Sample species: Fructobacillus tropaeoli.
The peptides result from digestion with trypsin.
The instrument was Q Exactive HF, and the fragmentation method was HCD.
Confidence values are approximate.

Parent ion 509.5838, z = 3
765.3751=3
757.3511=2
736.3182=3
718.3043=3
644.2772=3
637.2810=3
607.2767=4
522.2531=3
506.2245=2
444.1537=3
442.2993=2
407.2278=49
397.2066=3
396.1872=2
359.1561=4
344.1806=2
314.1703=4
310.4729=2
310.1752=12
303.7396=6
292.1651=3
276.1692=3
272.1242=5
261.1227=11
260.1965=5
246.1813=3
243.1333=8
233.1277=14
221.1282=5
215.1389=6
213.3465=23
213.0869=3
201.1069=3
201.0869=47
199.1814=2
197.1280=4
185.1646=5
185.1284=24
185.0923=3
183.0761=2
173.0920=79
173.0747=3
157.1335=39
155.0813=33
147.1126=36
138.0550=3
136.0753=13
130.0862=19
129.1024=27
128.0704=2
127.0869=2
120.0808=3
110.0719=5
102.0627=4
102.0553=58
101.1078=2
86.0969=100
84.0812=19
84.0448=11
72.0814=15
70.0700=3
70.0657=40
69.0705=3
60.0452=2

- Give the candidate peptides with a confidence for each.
  AEALETFKDDPYK - 99%

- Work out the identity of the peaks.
  86.0969 Imm-L/I, 173.0920 a2, 102.0553 Imm-E, 407.2278 y3, 201.0869 b2, 70.0657 Imm-P, 157.1335 int AL-28, 147.1126 y1, 129.1024 y1-18, 185.1284 int AL, 84.0812 Imm-K-17, 130.0862 y1-17, 233.1277 int PY-28, 136.0753 Imm-Y, 310.1752 y2, 84.0448 Imm-E-18, 261.1227 int PY, 243.1333 int LE, 215.1389 int LE-28, 272.1242 b3, 314.1703 int EAL, 359.1561 int KDD, 213.0869 int DP, 522.2531 y4, 292.1651 y2-18, 637.2810 y5, 185.0923 int DP-28, 120.0808 Imm-F, 765.3751 y6, 276.1692 int FK, 506.2245 int FKDD, 101.1078 Imm-K, 344.1806 int LET, 183.0761 b2-18

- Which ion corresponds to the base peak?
  m/z 86.0969, ion Imm-L/I, the immonium ion of leucine or isoleucine.